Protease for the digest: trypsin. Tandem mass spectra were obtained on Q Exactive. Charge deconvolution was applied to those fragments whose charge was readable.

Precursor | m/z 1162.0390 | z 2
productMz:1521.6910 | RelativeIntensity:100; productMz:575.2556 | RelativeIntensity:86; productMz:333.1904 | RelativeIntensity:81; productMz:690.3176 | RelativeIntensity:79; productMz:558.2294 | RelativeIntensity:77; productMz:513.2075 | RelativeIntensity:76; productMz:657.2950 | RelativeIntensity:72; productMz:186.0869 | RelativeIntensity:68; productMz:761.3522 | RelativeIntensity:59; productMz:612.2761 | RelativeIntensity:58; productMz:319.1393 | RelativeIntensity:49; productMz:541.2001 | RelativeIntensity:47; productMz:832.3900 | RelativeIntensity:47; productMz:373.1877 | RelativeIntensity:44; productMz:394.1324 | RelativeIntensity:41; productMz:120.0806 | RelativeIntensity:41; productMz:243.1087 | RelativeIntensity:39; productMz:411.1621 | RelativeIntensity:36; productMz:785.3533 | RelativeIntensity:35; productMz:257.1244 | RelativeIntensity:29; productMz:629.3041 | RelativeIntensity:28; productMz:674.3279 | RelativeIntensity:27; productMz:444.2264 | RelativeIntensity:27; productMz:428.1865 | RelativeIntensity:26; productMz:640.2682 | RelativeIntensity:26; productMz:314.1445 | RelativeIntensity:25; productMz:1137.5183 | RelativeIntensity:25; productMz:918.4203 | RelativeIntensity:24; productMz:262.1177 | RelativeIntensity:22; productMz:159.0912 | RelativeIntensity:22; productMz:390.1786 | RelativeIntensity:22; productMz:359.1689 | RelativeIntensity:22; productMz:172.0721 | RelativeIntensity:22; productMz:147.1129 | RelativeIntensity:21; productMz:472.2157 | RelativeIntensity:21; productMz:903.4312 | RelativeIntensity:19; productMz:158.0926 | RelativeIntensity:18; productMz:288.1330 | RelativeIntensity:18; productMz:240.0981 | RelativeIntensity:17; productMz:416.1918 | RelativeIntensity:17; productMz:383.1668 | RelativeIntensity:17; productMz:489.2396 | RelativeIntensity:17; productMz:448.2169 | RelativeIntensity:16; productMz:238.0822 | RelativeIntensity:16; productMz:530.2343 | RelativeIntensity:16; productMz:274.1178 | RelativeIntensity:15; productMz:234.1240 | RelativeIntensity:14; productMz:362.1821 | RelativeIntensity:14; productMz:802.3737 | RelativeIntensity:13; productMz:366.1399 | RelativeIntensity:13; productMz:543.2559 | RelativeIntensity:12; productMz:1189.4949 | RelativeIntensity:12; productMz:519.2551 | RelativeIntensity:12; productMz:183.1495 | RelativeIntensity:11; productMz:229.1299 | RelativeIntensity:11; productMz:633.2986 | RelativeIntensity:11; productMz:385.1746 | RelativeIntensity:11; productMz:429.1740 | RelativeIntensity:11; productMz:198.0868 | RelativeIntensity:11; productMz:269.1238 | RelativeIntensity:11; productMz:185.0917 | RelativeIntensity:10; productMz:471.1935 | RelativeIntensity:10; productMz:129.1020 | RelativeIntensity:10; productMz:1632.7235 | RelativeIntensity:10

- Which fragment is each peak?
  147.1129 -> y(1)+; 333.1904 -> y(2)+; 448.2169 -> y(3)+; 519.2551 -> y(4)+; 633.2986 -> y(5)+; 690.3176 -> y(6)+; 761.3522 -> y(7)+; 832.3900 -> y(8)+; 903.4312 -> y(9)+; 1137.5183 -> y(11)+; 1521.6910 -> y(15)+; 186.0869 -> b(2)+; 257.1244 -> b(3)+; 314.1445 -> b(4)+; 428.1865 -> b(5)+; 575.2556 -> b(6)+; 674.3279 -> b(7)+; 802.3737 -> b(8)+; 129.1020 -> y(1)-H2O+; 1632.7235 -> y(16)-NH3+; 240.0981 -> b(3)-NH3+; 411.1621 -> b(5)-NH3+; 558.2294 -> b(6)-NH3+; 657.2950 -> b(7)-NH3+; 785.3533 -> b(8)-NH3+; 158.0926 -> a(2)+; 229.1299 -> a(3)+; 172.0721 -> int. GN; 185.0917 -> int. PS; 234.1240 -> int. NF-CO; 243.1087 -> int. AGN; 262.1177 -> int. NF; 319.1393 -> int. GNF; 390.1786 -> int. AGNF; 120.0806 -> imm. F; 159.0912 -> imm. W

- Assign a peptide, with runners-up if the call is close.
  NAAGNFVQPSAESFAAAGNADWK, almost certain

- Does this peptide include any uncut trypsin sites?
  No, none.

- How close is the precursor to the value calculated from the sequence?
  Calc. m/z 1162.0405, error -1.3 ppm.

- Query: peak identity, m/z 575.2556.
  The peak at m/z 575.2556 is assigned to b(6)+, which represents the first 6 residues (NAAGNF), charge 1+.